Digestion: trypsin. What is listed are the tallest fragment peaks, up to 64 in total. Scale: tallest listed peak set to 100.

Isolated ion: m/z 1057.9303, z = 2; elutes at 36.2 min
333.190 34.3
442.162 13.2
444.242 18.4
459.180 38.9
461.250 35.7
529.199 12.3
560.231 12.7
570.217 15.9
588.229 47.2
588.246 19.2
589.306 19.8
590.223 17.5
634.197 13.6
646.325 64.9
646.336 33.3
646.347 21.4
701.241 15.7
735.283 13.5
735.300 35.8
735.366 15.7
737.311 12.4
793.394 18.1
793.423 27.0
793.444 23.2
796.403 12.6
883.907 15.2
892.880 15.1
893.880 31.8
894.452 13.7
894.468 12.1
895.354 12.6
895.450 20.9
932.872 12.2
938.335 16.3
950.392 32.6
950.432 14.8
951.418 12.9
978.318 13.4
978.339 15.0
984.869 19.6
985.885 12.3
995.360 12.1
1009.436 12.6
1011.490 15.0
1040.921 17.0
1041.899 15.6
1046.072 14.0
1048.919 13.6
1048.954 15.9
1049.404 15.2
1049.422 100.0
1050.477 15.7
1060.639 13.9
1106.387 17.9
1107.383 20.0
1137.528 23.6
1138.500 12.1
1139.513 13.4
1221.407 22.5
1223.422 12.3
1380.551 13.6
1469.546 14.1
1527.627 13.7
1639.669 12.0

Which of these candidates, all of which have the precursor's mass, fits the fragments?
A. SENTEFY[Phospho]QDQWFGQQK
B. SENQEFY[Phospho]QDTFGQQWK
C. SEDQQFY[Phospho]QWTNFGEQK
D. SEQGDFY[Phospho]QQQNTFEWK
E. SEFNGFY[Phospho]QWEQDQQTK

B (SENQEFY[Phospho]QDTFGQQWK). b and y ions matched in the spectrum: 2 for A, 17 for B, 7 for C, 1 for D and 0 for E.

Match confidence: high, 99%
Peak assignments: 333.19 (y2) | 461.25 (y3) | 589.31 (y4) | 646.34 (y5) | 793.39 (y6) | 894.45 (y7) | 1137.53 (y9) | 1380.55 (y10) | 1527.63 (y11) | 892.88 (y13++) | 459.18 (b4) | 588.23 (b5) | 735.30 (b6) | 978.32 (b7) | 1106.39 (b8) | 1221.41 (b9) | 1469.55 (b11) | 1639.67 (y12-NH3) | 442.16 (b4-NH3) | 570.22 (b5-H2O) | 560.23 (a5) | 1048.92 (parent-H2O++) | 1049.42 (parent-NH3++) | 1107.38 (b8 isotope)